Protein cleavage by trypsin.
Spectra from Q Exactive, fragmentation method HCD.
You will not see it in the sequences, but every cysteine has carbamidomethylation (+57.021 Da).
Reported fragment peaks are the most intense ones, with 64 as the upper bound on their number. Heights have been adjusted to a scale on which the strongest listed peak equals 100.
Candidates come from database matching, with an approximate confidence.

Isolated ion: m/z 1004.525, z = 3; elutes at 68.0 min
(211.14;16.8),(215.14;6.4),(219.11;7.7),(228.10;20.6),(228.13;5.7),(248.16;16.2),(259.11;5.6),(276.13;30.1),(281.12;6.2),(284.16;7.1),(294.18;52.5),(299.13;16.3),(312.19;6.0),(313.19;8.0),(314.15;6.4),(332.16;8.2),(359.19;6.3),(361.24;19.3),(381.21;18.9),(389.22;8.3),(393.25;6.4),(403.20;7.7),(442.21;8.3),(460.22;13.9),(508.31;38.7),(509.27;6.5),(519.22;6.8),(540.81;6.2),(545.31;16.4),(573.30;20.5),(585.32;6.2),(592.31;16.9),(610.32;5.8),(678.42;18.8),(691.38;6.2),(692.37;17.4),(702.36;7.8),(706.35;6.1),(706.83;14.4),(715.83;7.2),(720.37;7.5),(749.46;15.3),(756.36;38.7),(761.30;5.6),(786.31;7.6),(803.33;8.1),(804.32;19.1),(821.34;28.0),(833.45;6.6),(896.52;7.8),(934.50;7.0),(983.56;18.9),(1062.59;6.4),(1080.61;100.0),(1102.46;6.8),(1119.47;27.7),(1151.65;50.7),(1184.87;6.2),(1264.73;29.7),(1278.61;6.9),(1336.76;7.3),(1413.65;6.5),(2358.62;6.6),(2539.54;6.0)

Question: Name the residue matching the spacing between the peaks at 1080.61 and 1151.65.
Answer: Peak-to-peak difference 71.04; matches alanine (A), residue mass 71.04.

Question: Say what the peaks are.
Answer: 248.16 is y2; 361.24 is y3; 508.31 is y4; 678.42 is y6; 749.46 is y7; 896.52 is y8; 983.56 is y9; 1080.61 is y10; 540.81 is y10²⁺; 1151.65 is y11; 1264.73 is y12; 359.19 is b4; 519.22 is b5; 821.34 is b8; 1119.47 is b11; 1062.59 is y10-H2O; 228.10 is b3-H2O; 803.33 is b8-H2O; 804.32 is b8-NH3; 211.14 is internal-PI; 215.14 is internal-IT; 219.11 is internal-FA; 276.13 is internal-FAG; 281.12 is internal-SNP-H2O; 294.18 is internal-PIT-H2O; 299.13 is internal-SNP; 312.19 is internal-PIT; 314.15 is internal-PSF-H2O; 332.16 is internal-PSF; 389.22 is internal-FAGI; 403.20 is internal-APSF; 460.22 is internal-PSFAG; 509.27 is internal-PNSPI; 573.30 is internal-PSFAGI; 610.32 is internal-PNSPIT

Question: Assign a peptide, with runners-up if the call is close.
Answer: ASSLCTSNPNSPITVFAIAPSFAGIFLTK
Confidence in the match: 0.99

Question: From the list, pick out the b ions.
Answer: b4, b5, b8 and b11.

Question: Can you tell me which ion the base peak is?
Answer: The ion y10 gives the peak at m/z 1080.61; it corresponds to the last 10 residues (PSFAGIFLTK), charge 1+.

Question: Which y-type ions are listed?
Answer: y2, y3, y4, y6, y7, y8, y9, y10, y11 and y12.